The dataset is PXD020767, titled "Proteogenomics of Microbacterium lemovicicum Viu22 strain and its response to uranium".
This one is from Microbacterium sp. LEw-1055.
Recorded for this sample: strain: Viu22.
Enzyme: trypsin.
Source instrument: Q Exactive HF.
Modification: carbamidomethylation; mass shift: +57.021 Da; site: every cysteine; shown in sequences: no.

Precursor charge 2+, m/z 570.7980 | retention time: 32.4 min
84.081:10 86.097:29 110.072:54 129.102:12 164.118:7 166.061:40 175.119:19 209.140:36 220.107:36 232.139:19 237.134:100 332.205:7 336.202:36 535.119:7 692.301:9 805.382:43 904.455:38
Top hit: VHVIMAEEGR (firm)
Modified residues: none
Calculated mass: 1139.5757 Da
Mass error: +5.0 ppm
Bonds covered: 5 of 9
Neutral mass: 1139.581 Da
Peak identities: 86.097 immonium L/I, 110.072 immonium H, 175.119 y1, 209.140 a2, 232.139 y2, 237.134 b2, 336.202 b3, 692.301 y6, 805.382 y7, 904.455 y8